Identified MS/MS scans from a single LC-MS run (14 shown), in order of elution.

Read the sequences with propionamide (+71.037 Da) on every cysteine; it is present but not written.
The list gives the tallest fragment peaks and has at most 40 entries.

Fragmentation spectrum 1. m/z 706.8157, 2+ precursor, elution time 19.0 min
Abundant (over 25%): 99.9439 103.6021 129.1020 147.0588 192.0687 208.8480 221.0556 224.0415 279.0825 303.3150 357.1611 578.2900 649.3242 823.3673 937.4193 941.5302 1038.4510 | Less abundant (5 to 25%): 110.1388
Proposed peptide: LSCTNCASTSAGR, 0.90
Modifications: only the fixed ones
Chemical formula: C53H93N19O22S2
Taxon: Mus musculus
Explained peaks:
| m/z | ion |
|---|---|
| 357.1611 | b3-H2O |
| 578.2900 | y6 |
| 649.3242 | y7 |
| 823.3673 | y8 |
| 937.4193 | y9 |
| 1038.4510 | y10 |

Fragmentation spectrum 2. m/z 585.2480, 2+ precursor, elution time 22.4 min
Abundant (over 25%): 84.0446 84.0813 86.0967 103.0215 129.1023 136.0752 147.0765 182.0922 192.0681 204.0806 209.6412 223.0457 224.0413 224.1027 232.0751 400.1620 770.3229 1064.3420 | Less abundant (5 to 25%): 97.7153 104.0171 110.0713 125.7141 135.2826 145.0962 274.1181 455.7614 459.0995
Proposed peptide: GCPAPPGQEDGA, 0.90
Modifications: only the fixed ones
Chemical formula: C47H72N14O19S
Taxon: Mus musculus
Explained peaks:
| m/z | ion |
|---|---|
| 84.0446 | Imm-E-H2O |
| 147.0765 | y2 |
| 204.0806 | a2 |
| 232.0751 | b2 |
| 400.1620 | b4 |
| 770.3229 | y8 |

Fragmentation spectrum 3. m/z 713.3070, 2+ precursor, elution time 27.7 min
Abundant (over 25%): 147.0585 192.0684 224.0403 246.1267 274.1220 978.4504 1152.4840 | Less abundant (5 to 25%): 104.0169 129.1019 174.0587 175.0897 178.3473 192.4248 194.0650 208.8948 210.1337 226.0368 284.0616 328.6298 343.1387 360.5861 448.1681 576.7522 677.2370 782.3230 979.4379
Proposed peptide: CVCPVSNTMCR, 0.90
Modifications: only the fixed ones
Chemical formula: C55H96N18O18S4
Taxon: Mus musculus
Explained peaks:
| m/z | ion |
|---|---|
| 147.0585 | a1 |
| 246.1267 | a2 |
| 274.1220 | b2 |
| 448.1681 | b3 |
| 576.7522 | y9++ |
| 782.3230 | y6 |
| 978.4504 | y8 |

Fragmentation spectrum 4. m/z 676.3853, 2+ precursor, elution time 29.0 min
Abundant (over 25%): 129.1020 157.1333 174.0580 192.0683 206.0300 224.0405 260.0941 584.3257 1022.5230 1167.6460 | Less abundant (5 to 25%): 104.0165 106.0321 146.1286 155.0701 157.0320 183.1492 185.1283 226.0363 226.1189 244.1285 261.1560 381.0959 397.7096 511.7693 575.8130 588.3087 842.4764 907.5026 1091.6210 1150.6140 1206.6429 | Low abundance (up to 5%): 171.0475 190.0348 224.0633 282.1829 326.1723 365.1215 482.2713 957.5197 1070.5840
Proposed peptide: LAPLPPLPEYGGK, 0.90
Modifications: none
Chemical formula: C65H102N14O17
Taxon: Mus musculus
Explained peaks:
| m/z | ion |
|---|---|
| 129.1020 | y1-H2O |
| 157.1333 | a2 |
| 185.1283 | b2 |
| 244.1285 | y3-NH3 |
| 261.1560 | y3 |
| 282.1829 | b3 |
| 575.8130 | y11-NH3++ |
| 584.3257 | y11++ |
| 957.5197 | y9 |
| 1070.5840 | y10 |
| 1091.6210 | b10 |
| 1150.6140 | y11-NH3 |
| 1167.6460 | y11 |

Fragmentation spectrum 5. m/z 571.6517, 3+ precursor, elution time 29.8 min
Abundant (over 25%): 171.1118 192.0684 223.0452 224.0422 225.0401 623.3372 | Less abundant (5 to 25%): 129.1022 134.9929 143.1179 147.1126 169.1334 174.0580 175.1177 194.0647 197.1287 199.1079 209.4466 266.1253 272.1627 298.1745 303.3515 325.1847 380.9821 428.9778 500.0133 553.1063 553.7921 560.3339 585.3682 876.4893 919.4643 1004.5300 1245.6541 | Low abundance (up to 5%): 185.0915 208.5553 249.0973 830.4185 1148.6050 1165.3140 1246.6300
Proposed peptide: AVTPVPTKTEEVSNLK, 0.90
Modifications: none
Chemical formula: C75H129N19O26
Taxon: Mus musculus
Explained peaks:
| m/z | ion |
|---|---|
| 129.1022 | y1-H2O |
| 143.1179 | a2 |
| 147.1126 | y1 |
| 171.1118 | b2 |
| 272.1627 | b3 |
| 298.1745 | internal VTP |
| 560.3339 | y5 |
| 623.3372 | y11++ |
| 919.4643 | y8 |
| 1148.6050 | y10 |
| 1245.6541 | y11 |

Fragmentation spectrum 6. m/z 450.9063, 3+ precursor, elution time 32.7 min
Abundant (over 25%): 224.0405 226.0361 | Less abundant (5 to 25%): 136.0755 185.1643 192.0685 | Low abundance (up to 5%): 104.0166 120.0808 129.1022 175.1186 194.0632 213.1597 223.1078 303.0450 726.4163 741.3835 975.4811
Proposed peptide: IVYSFSSHVSPK, 0.90
Modifications: none
Chemical formula: C63H95N15O18
Taxon: Mus musculus
Explained peaks:
| m/z | ion |
|---|---|
| 120.0808 | Imm-F |
| 129.1022 | y1-H2O |
| 136.0755 | Imm-Y |
| 185.1643 | a2 |
| 213.1597 | b2 |
| 741.3835 | y7 |
| 975.4811 | y9 |

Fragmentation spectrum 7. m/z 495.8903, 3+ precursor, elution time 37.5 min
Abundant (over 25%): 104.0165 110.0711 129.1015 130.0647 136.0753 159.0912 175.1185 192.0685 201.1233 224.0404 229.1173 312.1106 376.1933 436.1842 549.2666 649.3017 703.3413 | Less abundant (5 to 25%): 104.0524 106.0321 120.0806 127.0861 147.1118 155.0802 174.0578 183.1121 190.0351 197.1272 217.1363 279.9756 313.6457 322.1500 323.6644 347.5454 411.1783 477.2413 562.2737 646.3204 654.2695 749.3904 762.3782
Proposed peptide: CHVGWEGPLCDK, 0.99
Modifications: only the fixed ones
Chemical formula: C64H96N18O19S2
Taxon: Mus musculus
Explained peaks:
| m/z | ion |
|---|---|
| 110.0711 | Imm-H |
| 129.1015 | y1-H2O |
| 147.1118 | y1 |
| 159.0912 | Imm-W |
| 312.1106 | b2 |
| 323.6644 | y5++ |
| 411.1783 | b3 |
| 436.1842 | y3 |
| 549.2666 | y4 |
| 646.3204 | y5 |
| 654.2695 | b5 |
| 703.3413 | y6 |

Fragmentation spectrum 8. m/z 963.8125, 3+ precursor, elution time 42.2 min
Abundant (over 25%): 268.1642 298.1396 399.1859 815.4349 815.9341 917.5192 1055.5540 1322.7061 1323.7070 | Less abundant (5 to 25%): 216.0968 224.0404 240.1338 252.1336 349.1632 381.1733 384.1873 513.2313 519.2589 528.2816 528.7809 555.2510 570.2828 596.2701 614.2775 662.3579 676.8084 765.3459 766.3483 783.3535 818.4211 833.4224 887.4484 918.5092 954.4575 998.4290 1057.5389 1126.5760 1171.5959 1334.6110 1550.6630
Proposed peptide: SQPAETPEASPATQATPVAPAAPSITCPK, 0.90
Modifications: only the fixed ones
Chemical formula: C124H201N33O44S
Taxon: Mus musculus
Explained peaks:
| m/z | ion |
|---|---|
| 216.0968 | b2 |
| 240.1338 | internal APA |
| 268.1642 | internal PVA |
| 298.1396 | internal PAE |
| 384.1873 | b4 |
| 399.1859 | internal PAET |
| 513.2313 | b5 |
| 519.2589 | y4 |
| 528.2816 | y10++ |
| 528.7809 | y10++ 13C |
| 596.2701 | b6-H2O |
| 614.2775 | b6 |
| 887.4484 | y8 |
| 998.4290 | b10 |
| 1055.5540 | y10 |
| 1126.5760 | y11 |
| 1322.7061 | y13 |
| 1323.7070 | y13 13C |

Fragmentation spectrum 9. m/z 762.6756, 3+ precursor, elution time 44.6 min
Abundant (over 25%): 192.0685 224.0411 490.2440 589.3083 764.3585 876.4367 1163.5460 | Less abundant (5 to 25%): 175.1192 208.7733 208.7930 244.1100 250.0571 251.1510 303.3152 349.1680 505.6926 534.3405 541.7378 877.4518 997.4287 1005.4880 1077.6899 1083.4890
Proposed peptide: CPPNEHSCLGTELCVPMSR, 0.90
Modifications: only the fixed ones
Chemical formula: C93H152N28O31S4
Taxon: Mus musculus
Explained peaks:
| m/z | ion |
|---|---|
| 175.1192 | y1 |
| 244.1100 | a2 |
| 490.2440 | y4 |
| 505.6926 | b8++ |
| 589.3083 | y5 |
| 876.4367 | y7 |
| 1005.4880 | y8 |
| 1163.5460 | y10 |

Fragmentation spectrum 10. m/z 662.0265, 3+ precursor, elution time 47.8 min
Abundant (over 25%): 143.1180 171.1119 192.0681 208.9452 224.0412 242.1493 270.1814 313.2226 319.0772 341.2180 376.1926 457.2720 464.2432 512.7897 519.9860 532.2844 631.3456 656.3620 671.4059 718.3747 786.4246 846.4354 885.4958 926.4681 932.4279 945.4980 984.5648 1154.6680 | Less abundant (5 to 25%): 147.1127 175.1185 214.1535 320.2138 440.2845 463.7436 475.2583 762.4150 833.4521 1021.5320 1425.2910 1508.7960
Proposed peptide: EGVKVMPNAIVQSVGVSGGR, 0.90
Modifications: none
Chemical formula: C84H146N26O27S
Explained peaks:
| m/z | ion |
|---|---|
| 175.1185 | y1 |
| 341.2180 | internal IVQ |
| 376.1926 | y4 |
| 463.7436 | b9++ |
| 464.2432 | y10-H2O++ |
| 475.2583 | y5 |
| 532.2844 | y6 |
| 631.3456 | y7 |
| 656.3620 | precursor-NH3+++ |
| 718.3747 | y8 |
| 846.4354 | y9 |
| 926.4681 | b9 |
| 945.4980 | y10 |
| 1021.5320 | b10-H2O |

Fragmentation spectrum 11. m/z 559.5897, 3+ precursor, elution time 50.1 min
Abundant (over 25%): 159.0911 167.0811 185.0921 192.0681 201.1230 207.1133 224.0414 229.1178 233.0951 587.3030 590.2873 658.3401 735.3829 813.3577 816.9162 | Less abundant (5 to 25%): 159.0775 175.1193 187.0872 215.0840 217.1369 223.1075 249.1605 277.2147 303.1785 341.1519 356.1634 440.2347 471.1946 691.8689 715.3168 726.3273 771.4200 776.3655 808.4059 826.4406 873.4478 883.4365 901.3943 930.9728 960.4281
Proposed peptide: WDRGEAWWGADTAR, 0.90
Modifications: none
Chemical formula: C75H101N23O22
Taxon: Mus musculus
Explained peaks:
| m/z | ion |
|---|---|
| 159.0911 | Imm-W |
| 175.1193 | y1 |
| 223.1075 | y4-NH3++ |
| 590.2873 | y6 |
| 715.3168 | b6 |
| 776.3655 | y7 |
| 901.3943 | b7 |

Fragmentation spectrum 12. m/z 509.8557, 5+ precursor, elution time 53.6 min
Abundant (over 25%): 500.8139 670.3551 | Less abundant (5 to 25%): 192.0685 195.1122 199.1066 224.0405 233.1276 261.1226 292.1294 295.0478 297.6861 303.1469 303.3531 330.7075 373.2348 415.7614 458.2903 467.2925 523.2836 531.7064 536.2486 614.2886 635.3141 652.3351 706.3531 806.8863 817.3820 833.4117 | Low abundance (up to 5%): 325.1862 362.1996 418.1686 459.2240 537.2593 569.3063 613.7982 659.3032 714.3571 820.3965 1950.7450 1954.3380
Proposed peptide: CKPVNTFVHESLADVQAVCSQK, 0.90
Modifications: only the fixed ones
Chemical formula: C109H177N31O35S2
Taxon: Bos taurus
Explained peaks:
| m/z | ion |
|---|---|
| 303.1469 | b2 |
| 362.1996 | y3 |
| 536.2486 | y4 |
| 613.7982 | b10++ |
| 635.3141 | y5 |
| 706.3531 | y6 |
| 714.3571 | b6 |
| 806.8863 | b14++ |
| 817.3820 | y7-NH3 |

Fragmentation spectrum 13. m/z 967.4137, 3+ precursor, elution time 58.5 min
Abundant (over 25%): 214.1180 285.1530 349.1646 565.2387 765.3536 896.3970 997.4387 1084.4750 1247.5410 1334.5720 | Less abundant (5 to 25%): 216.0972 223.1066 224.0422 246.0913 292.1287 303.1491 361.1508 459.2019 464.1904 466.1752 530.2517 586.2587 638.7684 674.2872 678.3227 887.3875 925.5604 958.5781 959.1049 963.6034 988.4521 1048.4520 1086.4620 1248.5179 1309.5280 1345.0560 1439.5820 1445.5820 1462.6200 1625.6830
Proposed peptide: NVACKNGQTNCYQSYSTMSITDCR, 0.99
Modifications: only the fixed ones
Chemical formula: C116H186N36O43S4
Taxon: Bos taurus
Explained peaks:
| m/z | ion |
|---|---|
| 214.1180 | b2 |
| 216.0972 | internal TN |
| 246.0913 | internal AC |
| 285.1530 | b3 |
| 292.1287 | internal YQ |
| 303.1491 | internal CK |
| 349.1646 | y2 |
| 459.2019 | b4 |
| 464.1904 | y3 |
| 466.1752 | internal CYQ |
| 565.2387 | y4 |
| 678.3227 | y5 |
| 765.3536 | y6 |
| 896.3970 | y7 |
| 997.4387 | y8 |
| 1084.4750 | y9 |
| 1247.5410 | y10 |
| 1334.5720 | y11 |
| 1462.6200 | y12 |
| 1625.6830 | y13 |

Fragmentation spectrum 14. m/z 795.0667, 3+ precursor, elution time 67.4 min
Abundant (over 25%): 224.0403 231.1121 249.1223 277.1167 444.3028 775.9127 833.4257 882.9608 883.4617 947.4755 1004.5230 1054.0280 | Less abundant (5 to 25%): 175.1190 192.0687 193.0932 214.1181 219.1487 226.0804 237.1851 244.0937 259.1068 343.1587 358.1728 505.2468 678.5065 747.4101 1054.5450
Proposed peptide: EFVNEVDVLVFMVDSTDRLR, 0.90
Modifications: none
Chemical formula: C105H167N27O34S
Taxon: Mus musculus
Explained peaks:
| m/z | ion |
|---|---|
| 175.1190 | y1 |
| 214.1181 | internal VN |
| 231.1121 | internal MV |
| 249.1223 | a2 |
| 259.1068 | b2-H2O |
| 277.1167 | b2 |
| 343.1587 | internal VNE |
| 358.1728 | b3-H2O |
| 444.3028 | y3 |
| 747.4101 | y6 |
| 775.9127 | y13++ |
| 833.4257 | y14++ |
| 882.9608 | y15++ |
| 883.4617 | y15++ 13C |
| 947.4755 | y16++ |
| 1004.5230 | y17++ |
| 1054.0280 | y18++ |

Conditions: The sample comes from Mus musculus. The sample: strain: NIH-3T3; material: fibroblast cells; treatment: retroviral transduction of ARHGAP36-LAP; time: 24 hours after transduction; medium: DMEM with 10% calf serum; extract: LAP tandem affinity purification (anti-GFP and S-protein beads), on-bead digest. Protease used: trypsin.